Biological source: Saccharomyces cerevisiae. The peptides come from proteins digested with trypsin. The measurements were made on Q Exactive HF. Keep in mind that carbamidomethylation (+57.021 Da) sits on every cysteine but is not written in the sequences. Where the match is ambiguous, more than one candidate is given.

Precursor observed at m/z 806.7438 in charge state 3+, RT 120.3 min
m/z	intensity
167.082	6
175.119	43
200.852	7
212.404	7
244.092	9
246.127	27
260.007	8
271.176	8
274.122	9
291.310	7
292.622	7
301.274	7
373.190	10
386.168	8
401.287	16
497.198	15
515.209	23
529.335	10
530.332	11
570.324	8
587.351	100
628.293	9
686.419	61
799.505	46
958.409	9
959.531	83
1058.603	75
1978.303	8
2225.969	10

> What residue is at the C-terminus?
R, that is, arginine.

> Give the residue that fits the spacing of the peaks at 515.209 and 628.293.
The peaks are 113.084 apart, matching leucine or isoleucine (L/I) with residue mass 113.084.

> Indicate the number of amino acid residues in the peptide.
It has 23 residues.

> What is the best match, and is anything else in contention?
1) AAQDEITGDGTTTVVCLVGELLR (99%)

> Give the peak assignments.
y1 (175.119) | y3 (401.287) | y4 (530.332) | y5 (587.351) | y6 (686.419) | y7 (799.505) | y8 (959.531) | y9 (1058.603) | b4 (386.168) | b5 (515.209) | b6 (628.293) | b10 (958.409) | y2-17 (271.176) | y5-17 (570.324) | b5-18 (497.198) | int(QD) (244.092) | int(CL-28) (246.127) | int(CL) (274.122) | int(VCL) (373.190)

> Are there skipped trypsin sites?
It has none.